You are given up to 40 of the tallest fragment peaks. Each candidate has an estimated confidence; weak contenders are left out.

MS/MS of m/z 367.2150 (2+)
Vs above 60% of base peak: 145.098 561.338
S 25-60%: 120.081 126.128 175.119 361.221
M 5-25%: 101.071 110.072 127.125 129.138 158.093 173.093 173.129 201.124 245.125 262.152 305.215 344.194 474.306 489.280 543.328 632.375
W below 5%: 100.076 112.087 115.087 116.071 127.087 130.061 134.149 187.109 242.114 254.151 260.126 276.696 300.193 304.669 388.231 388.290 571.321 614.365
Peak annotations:
145.098 → a2
561.338 → y5
361.221 → y3
175.119 → y1
173.093 → b2
173.129 → int(SL-CO)
201.124 → int(SL)
245.125 → y2-NH3
632.375 → y6
474.306 → y4
262.152 → y2
158.093 → y1-NH3
344.194 → y3-NH3
543.328 → y5-H2O
242.114 → b3-H2O
112.087 → immonium R-NH3
614.365 → y6-H2O
300.193 → int(SLV)
187.109 → int(VS)
260.126 → b3
Putative peptide: TASLVSR
Match confidence: 99%
Formula: C30H56N10O11; Precursor error: +3.3 ppm; Explained intensity: 70%; Cleavages seen: 6 of 6; Residues the ladder does not order: none

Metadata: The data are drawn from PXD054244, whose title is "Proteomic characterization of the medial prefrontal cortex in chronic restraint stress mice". Species sampled: Mus musculus. Experimental condition: material: medial prefrontal cortex. Peptides were generated by digestion with trypsin. Instrument of acquisition: Orbitrap Fusion Lumos.